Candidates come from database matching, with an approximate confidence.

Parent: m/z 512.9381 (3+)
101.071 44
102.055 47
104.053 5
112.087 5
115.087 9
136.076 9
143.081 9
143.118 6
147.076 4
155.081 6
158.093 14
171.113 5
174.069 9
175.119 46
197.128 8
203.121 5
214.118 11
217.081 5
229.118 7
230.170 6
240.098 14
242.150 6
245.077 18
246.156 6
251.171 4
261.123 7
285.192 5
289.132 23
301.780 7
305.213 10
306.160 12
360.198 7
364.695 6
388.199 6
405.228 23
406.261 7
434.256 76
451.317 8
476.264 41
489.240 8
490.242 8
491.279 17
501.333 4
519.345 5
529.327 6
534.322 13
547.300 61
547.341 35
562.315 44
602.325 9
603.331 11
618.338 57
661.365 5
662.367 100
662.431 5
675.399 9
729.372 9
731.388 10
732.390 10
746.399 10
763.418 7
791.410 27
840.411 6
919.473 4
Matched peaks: y1 +R at 175.119; y2 +M at 306.160; y3 +V at 405.228; y4 +A at 476.264; y5 +A at 547.300; y6 +A at 618.338; y7 +Q at 746.399; b1 +(tmtpro)-E at 434.256; b2 +L at 547.341; b3 +D at 662.367; b4 +E at 791.410; b5 +Q at 919.473; y1-NH3 at 158.093; y2-NH3 at 289.132; y3-NH3 at 388.199; y7-NH3 at 729.372; b2-H2O at 529.327; a1 at 406.261; a2 at 519.345; a4 at 763.418; AA-CO internal at 115.087; AA internal at 143.081; AV-CO internal at 143.118; AV internal at 171.113; AAA internal at 214.118; DE-CO internal at 217.081; LD internal at 229.118; AAV internal at 242.150; DE internal at 245.077; Imm-Q at 101.071; Imm-E at 102.055; Imm-M at 104.053; Imm-R-NH3 at 112.087; cleaved tag at 305.213
Call: (tmtpro)-ELDEQAAAVMR (very strong)
Mods: a TMTpro tag on the N-terminus | Chemical formula: C58[13C]7H110N16[15N]2O22S | Monoisotopic mass: 1535.7938 Da | Mass error: -0.9 ppm | Intensity explained: 74% | Cleavages seen: 10 of 10
Probable co-eluting peptide: (tmtpro)-EGAIQQLENAR (3+), giving y2 at 246.156; y3 at 360.198; y4 at 489.240; b2 at 491.279; b3 at 562.315; y5 at 602.325; b4 at 675.399

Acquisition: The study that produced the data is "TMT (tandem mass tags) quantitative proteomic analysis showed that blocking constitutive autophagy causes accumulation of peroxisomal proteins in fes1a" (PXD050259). The sample was taken from Arabidopsis thaliana. Nine-day-old seedlings were lysed in SDT buffer, digested with trypsin by FASP, and 100 µg peptides per sample were TMT-labelled. The pooled peptides were fractionated and analysed by LC-MS/MS on a Q Exactive HF. Sample details: material: seedlings; medium: MS solid medium. The proteins had been digested by trypsin. Fragmentation was carried out by HCD, with Q Exactive HF as the instrument.